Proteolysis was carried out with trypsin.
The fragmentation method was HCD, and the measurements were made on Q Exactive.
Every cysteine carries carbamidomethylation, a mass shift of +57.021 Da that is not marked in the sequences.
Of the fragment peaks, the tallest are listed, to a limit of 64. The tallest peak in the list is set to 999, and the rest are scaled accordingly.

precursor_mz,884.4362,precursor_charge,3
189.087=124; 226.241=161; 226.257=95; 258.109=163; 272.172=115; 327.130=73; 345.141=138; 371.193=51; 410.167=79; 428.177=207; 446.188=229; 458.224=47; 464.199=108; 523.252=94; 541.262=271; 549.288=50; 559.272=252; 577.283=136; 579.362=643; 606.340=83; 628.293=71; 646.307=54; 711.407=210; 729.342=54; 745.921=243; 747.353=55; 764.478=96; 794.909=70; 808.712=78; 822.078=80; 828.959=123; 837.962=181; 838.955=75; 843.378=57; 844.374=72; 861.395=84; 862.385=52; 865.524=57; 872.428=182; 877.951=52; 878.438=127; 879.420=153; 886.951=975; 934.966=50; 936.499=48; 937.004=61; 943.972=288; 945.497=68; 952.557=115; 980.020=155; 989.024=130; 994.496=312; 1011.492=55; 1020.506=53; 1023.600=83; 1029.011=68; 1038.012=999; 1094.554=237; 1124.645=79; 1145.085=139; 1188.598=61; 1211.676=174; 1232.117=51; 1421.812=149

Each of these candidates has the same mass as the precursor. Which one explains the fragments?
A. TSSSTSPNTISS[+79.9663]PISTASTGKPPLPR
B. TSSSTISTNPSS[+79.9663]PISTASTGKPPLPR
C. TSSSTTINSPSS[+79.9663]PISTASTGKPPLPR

B, i.e. TSSSTISTNPSS[+79.9663]PISTASTGKPPLPR.

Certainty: 99%
Interpreted peaks: 1038.012 = y_20²⁺ | 886.951 = y_17²⁺ | 579.362 = y_5 | 994.496 = y_19²⁺ | 943.972 = y_18²⁺ | 559.272 = b_6-H2O | 745.921 = y_15-H3PO4²⁺ | 1094.554 = y_21²⁺ | 446.188 = b_5-H2O | 711.407 = y_14²⁺ | 837.962 = y_17-H3PO4²⁺ | 1211.676 = y_12 | 258.109 = b_3-H2O | 1421.812 = y_14 | 1145.085 = y_22²⁺ | 345.141 = b_4-H2O | 577.283 = b_6 | 989.024 = y_20-H3PO4²⁺ | 878.438 = p-H2O³⁺ | 189.087 = b_2 | 952.557 = y_9 | 272.172 = y_2 | 464.199 = b_5 | 764.478 = y_7 | 861.395 = b_9-H2O | 1023.600 = y_10 | 606.340 = y_12²⁺ | 1124.645 = y_11 | 794.909 = y_15²⁺ | 1029.011 = y_20-H2O²⁺ | 1188.598 = y_23²⁺ | 865.524 = y_8 | 747.353 = b_8-H2O | 646.307 = b_7-H2O | 877.951 = y_17-H2O²⁺ | 862.385 = b_9-NH3 | 1232.117 = y_24²⁺ | 549.288 = a_6 | 934.966 = y_18-H2O²⁺